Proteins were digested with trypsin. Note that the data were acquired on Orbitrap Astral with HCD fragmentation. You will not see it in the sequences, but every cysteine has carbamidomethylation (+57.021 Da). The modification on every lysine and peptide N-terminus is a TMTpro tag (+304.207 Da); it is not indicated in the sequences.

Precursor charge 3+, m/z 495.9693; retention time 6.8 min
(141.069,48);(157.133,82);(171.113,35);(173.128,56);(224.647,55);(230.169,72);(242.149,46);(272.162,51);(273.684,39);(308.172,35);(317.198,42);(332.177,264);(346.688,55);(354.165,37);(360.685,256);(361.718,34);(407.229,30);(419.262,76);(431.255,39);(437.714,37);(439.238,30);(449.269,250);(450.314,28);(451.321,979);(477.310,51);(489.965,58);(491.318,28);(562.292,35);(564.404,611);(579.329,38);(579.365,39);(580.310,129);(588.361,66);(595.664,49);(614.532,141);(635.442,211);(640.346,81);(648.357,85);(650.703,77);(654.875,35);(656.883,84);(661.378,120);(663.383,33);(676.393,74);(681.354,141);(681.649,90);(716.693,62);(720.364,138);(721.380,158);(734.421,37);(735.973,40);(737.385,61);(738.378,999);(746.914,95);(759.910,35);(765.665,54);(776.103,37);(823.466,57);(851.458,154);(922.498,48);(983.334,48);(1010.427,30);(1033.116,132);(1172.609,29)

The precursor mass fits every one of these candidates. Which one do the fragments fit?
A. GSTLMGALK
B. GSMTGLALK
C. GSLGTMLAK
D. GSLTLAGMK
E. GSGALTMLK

The answer is B. Series b and y, matched ions: 6 for A, 9 for B, 4 for C, 2 for D and 4 for E.

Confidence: 0.99
What each peak is:
171.113,int. GL
242.149,int. GLA
272.162,int. TGL
431.255,b2-H2O
449.269,b2
451.321,y1
489.965,precursor-H2O+++
562.292,b3-H2O
564.404,y2
580.310,b3
635.442,y3
681.354,b4
720.364,b5-H2O
738.378,b5
823.466,a6
851.458,b6
922.498,b7